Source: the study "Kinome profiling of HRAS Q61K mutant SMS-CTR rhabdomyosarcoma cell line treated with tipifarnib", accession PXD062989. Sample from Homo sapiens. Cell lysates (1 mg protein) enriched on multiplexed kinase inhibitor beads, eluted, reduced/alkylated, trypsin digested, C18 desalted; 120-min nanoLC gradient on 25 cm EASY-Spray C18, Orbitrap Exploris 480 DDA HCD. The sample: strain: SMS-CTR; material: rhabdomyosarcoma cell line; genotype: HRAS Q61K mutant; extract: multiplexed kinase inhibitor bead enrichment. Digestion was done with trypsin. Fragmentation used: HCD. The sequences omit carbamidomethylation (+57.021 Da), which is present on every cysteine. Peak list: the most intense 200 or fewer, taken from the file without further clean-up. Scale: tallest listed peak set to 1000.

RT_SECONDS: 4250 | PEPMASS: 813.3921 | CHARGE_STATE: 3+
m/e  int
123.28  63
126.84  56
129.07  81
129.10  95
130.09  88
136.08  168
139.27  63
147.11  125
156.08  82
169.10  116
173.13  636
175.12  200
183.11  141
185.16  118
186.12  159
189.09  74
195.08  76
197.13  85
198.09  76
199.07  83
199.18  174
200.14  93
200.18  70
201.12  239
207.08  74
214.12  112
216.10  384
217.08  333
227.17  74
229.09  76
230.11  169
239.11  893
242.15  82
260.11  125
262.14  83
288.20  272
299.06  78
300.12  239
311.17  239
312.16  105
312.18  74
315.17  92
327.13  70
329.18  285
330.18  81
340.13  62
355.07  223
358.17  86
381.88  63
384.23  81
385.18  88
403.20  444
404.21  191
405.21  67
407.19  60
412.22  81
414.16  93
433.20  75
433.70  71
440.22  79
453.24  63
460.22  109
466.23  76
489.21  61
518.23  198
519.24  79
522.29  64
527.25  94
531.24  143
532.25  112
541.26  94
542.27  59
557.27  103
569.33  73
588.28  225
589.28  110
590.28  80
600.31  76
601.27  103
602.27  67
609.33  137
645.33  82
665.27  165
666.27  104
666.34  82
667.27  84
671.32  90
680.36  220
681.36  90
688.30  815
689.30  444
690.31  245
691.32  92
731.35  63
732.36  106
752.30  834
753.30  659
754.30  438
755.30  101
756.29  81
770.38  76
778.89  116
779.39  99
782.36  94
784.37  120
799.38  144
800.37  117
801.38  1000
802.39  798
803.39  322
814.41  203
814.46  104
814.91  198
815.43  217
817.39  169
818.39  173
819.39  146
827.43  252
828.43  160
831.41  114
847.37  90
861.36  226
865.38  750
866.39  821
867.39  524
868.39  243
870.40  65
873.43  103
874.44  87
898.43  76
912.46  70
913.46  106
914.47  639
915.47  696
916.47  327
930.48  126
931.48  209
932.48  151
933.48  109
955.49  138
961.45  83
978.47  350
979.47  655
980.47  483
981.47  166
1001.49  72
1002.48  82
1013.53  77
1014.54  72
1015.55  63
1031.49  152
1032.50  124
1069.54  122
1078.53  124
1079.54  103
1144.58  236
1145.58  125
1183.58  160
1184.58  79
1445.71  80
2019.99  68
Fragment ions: 175.12 y1 +R, 403.20 y3 +NN, 518.23 y4 +D, 665.27 y5 +M(+15.99), 752.30 y6 +S, 865.38 y7 +L, 433.20 y7^2+, 978.47 y8 +I, 201.12 b2 +LS, 329.18 b3 +Q, 460.22 b4 +M, 588.28 b5 +Q, 817.39 b7 +TQ, 930.48 b8 +I, 601.27 y5-CH4SO, 688.30 y6-CH4SO, 801.38 y7-CH4SO, 847.37 y7-H2O, 914.47 y8-CH4SO, 961.45 y8-NH3, 1013.53 y9-CH4SO, 183.11 b2-H2O, 311.17 b3-H2O, 312.16 b3-NH3, 671.32 b6-H2O, 799.38 b7-H2O, 912.46 b8-H2O, 173.13 a2, 315.17 int. TNV, 358.17 int. QTQ, 312.18 b3-H2O 13C, 330.18 b3 13C, 404.21 y3 13C, 405.21 y3 13C2, 433.70 y7^2+ 13C, 519.24 y4 13C, 589.28 b5 13C, 590.28 b5 13C2, 602.27 y5-CH4SO 13C, 666.27 y5 13C, 689.30 y6-CH4SO 13C, 753.30 y6 13C, 754.30 y6 13C2, 755.30 y6 13C3, 800.37 b7-H2O 13C, 802.39 y7-CH4SO 13C, 803.39 y7-CH4SO 13C2, 818.39 b7 13C, 819.39 b7 13C2, 866.39 y7 13C, 867.39 y7 13C2, 868.39 y7 13C3, 915.47 y8-CH4SO 13C, 916.47 y8-CH4SO 13C2, 1014.54 y9-CH4SO 13C, 1015.55 y9-CH4SO 13C2
Ranked matches:
- LSQMQTQISETNVILSM(+15.99)DNNR (almost certain, 99%)
Monoisotopic mass: 2437.1577 Da
Explained intensity: 52%
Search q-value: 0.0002
Protein's organism: Homo sapiens
Peptide ends: one end was not made by the enzyme
Residues the ladder does not order: L1-S2, T6-Q7, S9-V13